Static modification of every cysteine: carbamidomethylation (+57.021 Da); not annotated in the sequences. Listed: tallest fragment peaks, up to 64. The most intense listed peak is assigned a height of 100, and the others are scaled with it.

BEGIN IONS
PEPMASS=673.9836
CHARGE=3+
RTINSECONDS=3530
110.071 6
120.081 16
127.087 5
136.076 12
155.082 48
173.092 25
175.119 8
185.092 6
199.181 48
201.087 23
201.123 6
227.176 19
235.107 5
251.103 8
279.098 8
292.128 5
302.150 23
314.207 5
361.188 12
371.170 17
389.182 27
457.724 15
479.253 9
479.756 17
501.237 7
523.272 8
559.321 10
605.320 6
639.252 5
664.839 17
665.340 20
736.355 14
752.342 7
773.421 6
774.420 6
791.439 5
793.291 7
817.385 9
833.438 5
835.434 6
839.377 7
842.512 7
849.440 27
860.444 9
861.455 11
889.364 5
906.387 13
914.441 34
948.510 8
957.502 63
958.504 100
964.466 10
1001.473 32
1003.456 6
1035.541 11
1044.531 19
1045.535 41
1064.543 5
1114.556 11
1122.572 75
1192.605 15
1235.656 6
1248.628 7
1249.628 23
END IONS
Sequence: AEEGYENLLSPSDM[Oxidation]AHIK
P(correct): 90%
Calculated monoisotopic mass: 2018.9255 Da
Bond coverage: 5 of 17
Protein: Alpha-2-macroglobulin receptor-associated protein (Lrpap1, P55302)
Position in protein: 199-216
Observed mass: 2018.929 Da
Assigned peaks: y7 at 817.385; y8 at 914.441; y8²⁺ at 457.724; y9 at 1001.473; y9²⁺ at 501.237; y10 at 1114.556; b2 at 201.087; b8 at 906.387; y11-H2O²⁺ at 605.320; b8-NH3 at 889.364; a2 at 173.092; immonium H at 110.071; immonium Y at 136.076
Apparently also in the isolation window: IISSVIMTEDIK (2+), giving b2 at 227.176; b3 at 314.207; y6 at 736.355; y7 at 849.440; y8 at 948.510; y9 at 1035.541; y10 at 1122.572; y11 at 1235.656

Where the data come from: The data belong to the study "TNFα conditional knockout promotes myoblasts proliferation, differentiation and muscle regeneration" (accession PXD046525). Organism(s): Mus musculus. Sample details: material: primary myoblasts; genotype: floxed control (Tnf flox); time: 2 days differentiation; extract: cytoplasmic protein fraction. Enzyme: trypsin. Precursors were fragmented using HCD; instrument: Orbitrap Exploris 480.